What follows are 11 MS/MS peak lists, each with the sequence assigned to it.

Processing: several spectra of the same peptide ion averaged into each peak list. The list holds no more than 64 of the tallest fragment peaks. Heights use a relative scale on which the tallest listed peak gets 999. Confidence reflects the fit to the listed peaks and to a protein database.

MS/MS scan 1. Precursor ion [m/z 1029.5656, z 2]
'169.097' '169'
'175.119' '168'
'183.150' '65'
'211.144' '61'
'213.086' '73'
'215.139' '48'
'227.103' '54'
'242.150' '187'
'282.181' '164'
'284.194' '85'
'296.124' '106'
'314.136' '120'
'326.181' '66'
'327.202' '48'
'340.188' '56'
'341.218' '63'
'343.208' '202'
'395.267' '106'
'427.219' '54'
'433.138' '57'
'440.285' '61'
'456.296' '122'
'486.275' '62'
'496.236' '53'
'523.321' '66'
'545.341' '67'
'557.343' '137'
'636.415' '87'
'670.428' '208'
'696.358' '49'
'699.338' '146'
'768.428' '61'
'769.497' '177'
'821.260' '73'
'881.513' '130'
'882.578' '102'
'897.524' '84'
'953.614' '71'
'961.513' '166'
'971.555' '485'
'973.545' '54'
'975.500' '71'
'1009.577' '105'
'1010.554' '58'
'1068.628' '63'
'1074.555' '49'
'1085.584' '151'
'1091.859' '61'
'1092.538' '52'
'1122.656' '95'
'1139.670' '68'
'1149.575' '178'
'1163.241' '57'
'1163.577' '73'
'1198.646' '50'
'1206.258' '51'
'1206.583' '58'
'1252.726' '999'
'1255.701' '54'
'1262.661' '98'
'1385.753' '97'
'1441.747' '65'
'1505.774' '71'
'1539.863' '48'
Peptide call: VAIVGLGWLGMPLAM(+15.99)SLSAR (prob. 90%)
Cleavages seen: 8 of 19; Residues the ladder does not order: V1-I3, V4-G5, G7-W8, P12-A19
Assignments: 175.119 y1 | 961.513 y9 | 1092.538 y10 | 1149.575 y11 | 1262.661 y12 | 1505.774 y14 | 284.194 b3 | 440.285 b5 | 897.524 y9-64 | 1074.555 y10-18 | 1085.584 y11-64 | 1198.646 y12-64 | 1441.747 y14-64

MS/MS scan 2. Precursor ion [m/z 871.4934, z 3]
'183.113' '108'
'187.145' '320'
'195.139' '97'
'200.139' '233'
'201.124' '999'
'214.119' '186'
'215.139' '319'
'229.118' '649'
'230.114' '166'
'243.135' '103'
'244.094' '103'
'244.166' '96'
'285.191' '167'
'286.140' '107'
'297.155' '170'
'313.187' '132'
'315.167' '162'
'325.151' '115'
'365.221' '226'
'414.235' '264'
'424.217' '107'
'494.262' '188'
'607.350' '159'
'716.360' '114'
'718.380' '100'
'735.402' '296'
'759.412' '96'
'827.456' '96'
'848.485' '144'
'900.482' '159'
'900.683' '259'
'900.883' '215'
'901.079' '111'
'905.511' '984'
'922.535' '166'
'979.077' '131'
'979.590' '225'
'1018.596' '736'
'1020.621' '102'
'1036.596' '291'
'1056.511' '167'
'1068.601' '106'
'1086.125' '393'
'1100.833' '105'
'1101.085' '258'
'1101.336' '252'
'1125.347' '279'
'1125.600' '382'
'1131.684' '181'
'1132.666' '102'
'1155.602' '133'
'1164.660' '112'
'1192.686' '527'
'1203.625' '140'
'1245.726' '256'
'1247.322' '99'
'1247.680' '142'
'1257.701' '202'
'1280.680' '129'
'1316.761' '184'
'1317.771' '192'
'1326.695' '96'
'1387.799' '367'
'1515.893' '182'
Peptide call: VEGGVVDLNTLKAANIIGIQIEFAK (prob. 99%)
Cleavages seen: 18 of 24; Residues the ladder does not order: V1-E2, G4-V5, N9-L11, F23-K25
Assignments: 365.221 y3 | 183.113 y3^2 | 494.262 y4 | 607.350 y5 | 735.402 y6 | 848.485 y7 | 905.511 y8 | 1018.596 y9 | 1131.684 y10 | 1245.726 y11 | 1316.761 y12 | 1387.799 y13 | 1515.893 y14 | 922.535 y17^2 | 979.077 y18^2 | 1036.596 y19^2 | 1086.125 y20^2 | 1192.686 y23^2 | 229.118 b2 | 286.140 b3 | 200.139 y2-18 | 718.380 y6-17 | 325.151 b4-18 | 424.217 b5-18 | 201.124 a2 | 187.145 internal TL-28 | 214.119 internal GGV | 215.139 internal TL | 243.135 internal IE | 244.094 internal EGG | 313.187 internal GGVV | 979.590 y18^2 iso1 | 1317.771 y12 iso1

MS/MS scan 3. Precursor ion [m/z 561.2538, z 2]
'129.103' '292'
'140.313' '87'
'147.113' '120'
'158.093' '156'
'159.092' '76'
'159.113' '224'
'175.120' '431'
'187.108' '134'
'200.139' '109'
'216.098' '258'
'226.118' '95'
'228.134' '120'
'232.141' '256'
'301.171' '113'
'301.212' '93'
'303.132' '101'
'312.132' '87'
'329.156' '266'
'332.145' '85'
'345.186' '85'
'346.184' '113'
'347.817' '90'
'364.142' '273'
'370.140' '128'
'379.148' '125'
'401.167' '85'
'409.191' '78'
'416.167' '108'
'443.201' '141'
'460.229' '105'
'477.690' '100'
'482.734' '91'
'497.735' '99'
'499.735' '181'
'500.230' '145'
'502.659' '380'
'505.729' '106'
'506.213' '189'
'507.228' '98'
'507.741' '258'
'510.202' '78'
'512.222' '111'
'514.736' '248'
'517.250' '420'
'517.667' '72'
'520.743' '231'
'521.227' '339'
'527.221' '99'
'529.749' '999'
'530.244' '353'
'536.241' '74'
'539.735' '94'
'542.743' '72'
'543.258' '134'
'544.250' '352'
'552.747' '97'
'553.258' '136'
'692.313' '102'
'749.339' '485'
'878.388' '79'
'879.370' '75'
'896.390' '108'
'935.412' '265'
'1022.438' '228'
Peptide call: VSGEGMTNNGR (prob. 99%)
Cleavages seen: 9 of 10; Residues the ladder does not order: M6-T7
Assignments: 175.120 y1 | 232.141 y2 | 346.184 y3 | 460.229 y4 | 692.313 y6 | 749.339 y7 | 878.388 y8 | 935.412 y9 | 1022.438 y10 | 187.108 b2 | 158.093 y1-17 | 329.156 y3-17 | 443.201 y4-17 | 543.258 y5-18 | 544.250 y5-17 | 226.118 b3-18 | 159.113 a2 | 552.747 precursor-17^2

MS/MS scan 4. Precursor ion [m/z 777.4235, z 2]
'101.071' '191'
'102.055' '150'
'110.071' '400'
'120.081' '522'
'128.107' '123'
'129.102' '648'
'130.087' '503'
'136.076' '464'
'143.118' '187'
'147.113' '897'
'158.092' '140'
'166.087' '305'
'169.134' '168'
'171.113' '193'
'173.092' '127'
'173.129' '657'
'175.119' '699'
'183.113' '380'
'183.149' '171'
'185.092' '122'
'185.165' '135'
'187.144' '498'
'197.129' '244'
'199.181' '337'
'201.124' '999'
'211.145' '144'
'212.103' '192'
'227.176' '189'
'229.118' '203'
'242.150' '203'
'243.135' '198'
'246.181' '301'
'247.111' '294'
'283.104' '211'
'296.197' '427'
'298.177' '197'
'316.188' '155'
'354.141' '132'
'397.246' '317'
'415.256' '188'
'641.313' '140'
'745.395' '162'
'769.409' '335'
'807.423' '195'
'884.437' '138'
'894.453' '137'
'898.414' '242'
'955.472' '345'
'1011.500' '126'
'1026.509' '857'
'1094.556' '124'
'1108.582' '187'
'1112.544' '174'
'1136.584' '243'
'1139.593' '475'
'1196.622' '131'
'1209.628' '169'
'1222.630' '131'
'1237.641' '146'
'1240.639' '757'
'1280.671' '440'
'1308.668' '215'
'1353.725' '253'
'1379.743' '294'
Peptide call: VTITIAADSIETAVK + a sodium ion in place of a proton (+21.982 Da) (site open) (prob. 99%)
Assignments: 147.113 y1 | 246.181 y2 | 884.437 y8 | 955.472 y9 | 1026.509 y10 | 1139.593 y11 | 1240.639 y12 | 1353.725 y13 | 201.124 b2 | 415.256 b4 | 807.423 b8 | 894.453 b9 | 1136.584 b11 | 1237.641 b12 | 1308.668 b13 | 129.102 y1-18 | 130.087 y1-17 | 1222.630 y12-18 | 183.113 b2-18 | 296.197 b3-18 | 397.246 b4-18 | 173.129 a2 | 1108.582 a11 | 1209.628 a12 | 1280.671 a13 | 143.118 internal AV-28 | 171.113 internal AV | 173.092 internal TA | 243.135 internal IE | 298.177 internal TIT-18 | 316.188 internal TIT | 102.055 E immonium

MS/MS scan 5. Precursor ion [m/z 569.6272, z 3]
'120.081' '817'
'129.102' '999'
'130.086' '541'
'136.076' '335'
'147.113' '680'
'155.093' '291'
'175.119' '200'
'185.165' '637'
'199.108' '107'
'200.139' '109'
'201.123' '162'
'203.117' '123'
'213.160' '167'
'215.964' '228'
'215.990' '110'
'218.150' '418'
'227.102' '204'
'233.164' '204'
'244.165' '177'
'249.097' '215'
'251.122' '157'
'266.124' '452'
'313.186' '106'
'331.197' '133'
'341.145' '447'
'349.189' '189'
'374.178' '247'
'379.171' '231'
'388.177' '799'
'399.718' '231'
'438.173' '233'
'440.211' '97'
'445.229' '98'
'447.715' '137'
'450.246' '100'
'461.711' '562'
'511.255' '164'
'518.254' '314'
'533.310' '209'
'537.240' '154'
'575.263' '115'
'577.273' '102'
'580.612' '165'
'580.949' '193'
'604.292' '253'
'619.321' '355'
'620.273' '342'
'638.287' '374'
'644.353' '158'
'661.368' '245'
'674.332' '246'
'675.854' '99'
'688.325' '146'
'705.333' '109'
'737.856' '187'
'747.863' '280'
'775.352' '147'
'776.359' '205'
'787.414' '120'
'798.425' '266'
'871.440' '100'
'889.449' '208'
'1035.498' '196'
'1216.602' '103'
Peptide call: VIFMDEGKIVEDSPK (prob. 99%)
Cleavages seen: 8 of 14; Residues the ladder does not order: V1-I2, F3-M4, D5-K8, E11-D12
Assignments: 147.113 y1 | 244.165 y2 | 331.197 y3 | 575.263 y5 | 674.332 y6 | 787.414 y7 | 1216.602 y11 | 747.863 y13^2 | 213.160 b2 | 129.102 y1-18 | 130.086 y1-17 | 313.186 y3-18 | 185.165 a2 | 120.081 F immonium

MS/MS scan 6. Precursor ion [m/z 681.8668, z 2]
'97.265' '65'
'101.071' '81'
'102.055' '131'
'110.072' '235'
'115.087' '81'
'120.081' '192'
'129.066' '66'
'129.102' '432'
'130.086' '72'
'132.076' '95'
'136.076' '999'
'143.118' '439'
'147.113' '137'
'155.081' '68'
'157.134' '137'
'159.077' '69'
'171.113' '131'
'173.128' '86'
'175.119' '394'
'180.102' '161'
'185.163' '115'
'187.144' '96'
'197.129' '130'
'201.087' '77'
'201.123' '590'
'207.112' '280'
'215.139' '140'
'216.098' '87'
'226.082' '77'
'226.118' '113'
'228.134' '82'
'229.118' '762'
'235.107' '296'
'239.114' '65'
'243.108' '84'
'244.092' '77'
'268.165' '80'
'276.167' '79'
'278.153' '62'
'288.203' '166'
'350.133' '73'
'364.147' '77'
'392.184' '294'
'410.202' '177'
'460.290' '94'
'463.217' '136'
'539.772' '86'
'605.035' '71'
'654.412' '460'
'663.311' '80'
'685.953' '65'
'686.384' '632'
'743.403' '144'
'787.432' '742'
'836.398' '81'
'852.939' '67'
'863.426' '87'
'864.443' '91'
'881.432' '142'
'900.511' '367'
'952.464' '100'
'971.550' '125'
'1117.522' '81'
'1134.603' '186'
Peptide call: VEYAITPEIATR (prob. 99%)
Cleavages seen: 8 of 11; Residues the ladder does not order: V1-E2, P7-E8, I9-A10
Assignments: 175.119 y1 | 276.167 y2 | 460.290 y4 | 686.384 y6 | 787.432 y7 | 900.511 y8 | 971.550 y9 | 1134.603 y10 | 229.118 b2 | 392.184 b3 | 463.217 b4 | 201.123 a2 | 187.144 internal IT-28 | 197.129 internal IT-18 | 207.112 internal YA-28 | 215.139 internal IT | 235.107 internal YA | 364.147 internal EYA | 102.055 E immonium | 136.076 Y immonium

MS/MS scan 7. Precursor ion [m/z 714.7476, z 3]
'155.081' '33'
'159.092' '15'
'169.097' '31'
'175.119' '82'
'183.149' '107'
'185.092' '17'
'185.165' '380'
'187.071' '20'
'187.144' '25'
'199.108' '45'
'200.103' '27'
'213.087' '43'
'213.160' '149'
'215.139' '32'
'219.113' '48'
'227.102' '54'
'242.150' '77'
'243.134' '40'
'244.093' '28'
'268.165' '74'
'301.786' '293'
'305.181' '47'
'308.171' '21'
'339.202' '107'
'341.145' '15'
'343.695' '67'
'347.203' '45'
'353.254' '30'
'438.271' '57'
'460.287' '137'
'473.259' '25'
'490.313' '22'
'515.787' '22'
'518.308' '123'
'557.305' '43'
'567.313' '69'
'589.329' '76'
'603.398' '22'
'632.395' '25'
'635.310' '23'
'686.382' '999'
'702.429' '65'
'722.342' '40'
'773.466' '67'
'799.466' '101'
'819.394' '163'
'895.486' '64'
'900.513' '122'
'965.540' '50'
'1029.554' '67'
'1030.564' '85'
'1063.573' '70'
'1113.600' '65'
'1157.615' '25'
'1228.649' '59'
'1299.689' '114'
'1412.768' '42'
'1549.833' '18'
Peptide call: VLPLGIHIAAQETLPELATR (prob. 99%)
Cleavages seen: 14 of 19; Residues the ladder does not order: V1-L2, P3-I6, A18-T19
Assignments: 175.119 y1 | 347.203 y3 | 460.287 y4 | 589.329 y5 | 686.382 y6 | 343.695 y6^2 | 799.466 y7 | 900.513 y8 | 1029.554 y9 | 1157.615 y10 | 1228.649 y11 | 1299.689 y12 | 1412.768 y13 | 1549.833 y14 | 965.540 y18^2 | 213.160 b2 | 185.165 a2 | 187.144 internal TL-28 | 199.108 internal PE-28 | 200.103 internal AQ | 215.139 internal TL | 227.102 internal PE | 243.134 internal EL | 268.165 internal PLG | 308.171 internal GIH | 518.308 internal PLGIH | 1030.564 y9 iso1

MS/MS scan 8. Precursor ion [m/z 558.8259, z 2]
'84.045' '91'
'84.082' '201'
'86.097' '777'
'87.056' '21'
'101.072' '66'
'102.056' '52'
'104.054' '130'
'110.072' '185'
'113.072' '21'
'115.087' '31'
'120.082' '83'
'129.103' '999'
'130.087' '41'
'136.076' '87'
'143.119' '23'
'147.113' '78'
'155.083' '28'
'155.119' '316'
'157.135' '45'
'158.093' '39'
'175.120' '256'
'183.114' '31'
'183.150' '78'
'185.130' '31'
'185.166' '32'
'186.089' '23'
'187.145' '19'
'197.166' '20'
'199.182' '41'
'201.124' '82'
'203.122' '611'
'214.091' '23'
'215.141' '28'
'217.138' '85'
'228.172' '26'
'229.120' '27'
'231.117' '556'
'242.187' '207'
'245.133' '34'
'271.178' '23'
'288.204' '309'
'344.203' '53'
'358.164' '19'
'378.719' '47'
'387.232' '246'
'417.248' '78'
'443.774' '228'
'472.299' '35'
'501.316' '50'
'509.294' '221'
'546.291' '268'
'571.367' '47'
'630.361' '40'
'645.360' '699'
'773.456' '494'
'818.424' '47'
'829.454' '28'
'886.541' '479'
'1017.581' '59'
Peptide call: VMLKVEELR (prob. 99%)
Cleavages seen: 8 of 8; Residues the ladder does not order: none
Assignments: 175.120 y1 | 288.204 y2 | 417.248 y3 | 546.291 y4 | 645.360 y5 | 773.456 y6 | 387.232 y6^2 | 886.541 y7 | 443.774 y7^2 | 1017.581 y8 | 509.294 y8^2 | 231.117 b2 | 344.203 b3 | 472.299 b4 | 571.367 b5 | 829.454 b7 | 158.093 y1-17 | 271.178 y2-17 | 378.719 y6-17^2 | 203.122 a2 | 201.124 internal VE-28 | 217.138 internal ML-28 | 228.172 internal KV | 229.120 internal VE | 242.187 internal LK | 245.133 internal ML | 358.164 internal VEE | 84.045 E-18 immonium | 84.082 K-17 immonium | 86.097 L/I immonium | 102.056 E immonium | 104.054 M immonium

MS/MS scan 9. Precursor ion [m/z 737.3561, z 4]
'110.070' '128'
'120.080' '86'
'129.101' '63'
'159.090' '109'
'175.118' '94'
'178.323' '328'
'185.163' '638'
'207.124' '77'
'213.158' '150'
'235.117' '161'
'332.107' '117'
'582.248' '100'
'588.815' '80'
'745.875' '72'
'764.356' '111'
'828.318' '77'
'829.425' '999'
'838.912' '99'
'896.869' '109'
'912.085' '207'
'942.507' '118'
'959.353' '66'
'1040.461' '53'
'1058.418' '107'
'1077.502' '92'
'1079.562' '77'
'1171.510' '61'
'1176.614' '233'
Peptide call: VISDEIHMDMVWGEQPHIPWSNVAR (prob. 90%)
Cleavages seen: 10 of 24; Residues the ladder does not order: V1-I2, S3-D9, G13-Q15, P19-A24
Assignments: 175.118 y1 | 829.425 y7 | 942.507 y8 | 1079.562 y9 | 1176.614 y10 | 588.815 y10^2 | 745.875 y13^2 | 838.912 y14^2 | 912.085 y23^3 | 213.158 b2 | 1040.461 b9 | 1171.510 b10 | 185.163 a2 | 207.124 internal PH-28 | 235.117 internal PH | 332.107 internal SDE | 110.070 H immonium | 159.090 W immonium

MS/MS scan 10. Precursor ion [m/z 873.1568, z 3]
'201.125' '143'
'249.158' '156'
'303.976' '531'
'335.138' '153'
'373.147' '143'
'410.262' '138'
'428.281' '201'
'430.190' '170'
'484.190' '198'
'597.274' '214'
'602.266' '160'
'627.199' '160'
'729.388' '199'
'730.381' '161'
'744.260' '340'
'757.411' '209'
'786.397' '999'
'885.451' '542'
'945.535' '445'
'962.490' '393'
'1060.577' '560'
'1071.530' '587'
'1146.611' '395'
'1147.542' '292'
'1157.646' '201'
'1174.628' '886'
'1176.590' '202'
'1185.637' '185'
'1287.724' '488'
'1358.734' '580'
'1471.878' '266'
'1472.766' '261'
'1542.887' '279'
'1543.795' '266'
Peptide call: VTKVAENGYIAIALNDTTEVVIKR (prob. 90%)
Cleavages seen: 10 of 23; Residues the ladder does not order: V1-T2, K3-V4, A5-Y9, T17-R24
Assignments: 945.535 y8 | 1060.577 y9 | 1174.628 y10 | 1287.724 y11 | 1358.734 y12 | 1471.878 y13 | 1542.887 y14 | 201.125 b2 | 428.281 b4 | 962.490 b9 | 1146.611 b11 | 1157.646 y10-17 | 410.262 b4-18 | 335.138 internal NGY

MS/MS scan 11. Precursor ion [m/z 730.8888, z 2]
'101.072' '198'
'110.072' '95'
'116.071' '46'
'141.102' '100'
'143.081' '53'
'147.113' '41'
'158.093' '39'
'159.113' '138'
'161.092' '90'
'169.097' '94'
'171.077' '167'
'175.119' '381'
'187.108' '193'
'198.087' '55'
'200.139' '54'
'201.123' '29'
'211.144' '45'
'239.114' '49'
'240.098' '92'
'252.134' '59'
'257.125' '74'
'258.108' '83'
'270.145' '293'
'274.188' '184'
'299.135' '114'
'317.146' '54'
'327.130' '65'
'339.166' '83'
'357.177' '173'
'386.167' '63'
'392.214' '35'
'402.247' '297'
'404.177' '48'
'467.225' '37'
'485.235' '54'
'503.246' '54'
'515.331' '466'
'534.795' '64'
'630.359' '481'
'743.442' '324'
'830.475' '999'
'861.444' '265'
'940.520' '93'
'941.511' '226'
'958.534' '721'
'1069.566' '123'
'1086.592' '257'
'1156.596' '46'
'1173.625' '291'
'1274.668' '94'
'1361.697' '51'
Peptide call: VSTSQQSLDIQVR (prob. 99%)
Cleavages seen: 12 of 12; Residues the ladder does not order: none
Assignments: 175.119 y1 | 274.188 y2 | 402.247 y3 | 515.331 y4 | 630.359 y5 | 743.442 y6 | 830.475 y7 | 958.534 y8 | 1086.592 y9 | 1173.625 y10 | 1274.668 y11 | 1361.697 y12 | 187.108 b2 | 503.246 b5 | 158.093 y1-17 | 940.520 y8-18 | 941.511 y8-17 | 1069.566 y9-17 | 534.795 y9-18^2 | 1156.596 y10-17 | 169.097 b2-18 | 270.145 b3-18 | 357.177 b4-18 | 485.235 b5-18 | 159.113 a2 | 201.123 internal SL | 257.125 internal QQ | 299.135 internal TSQ-18 | 317.146 internal TSQ | 404.177 internal STSQ | 101.072 Q immonium

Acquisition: Source species: Escherichia coli. Fragmentation mode: HCD.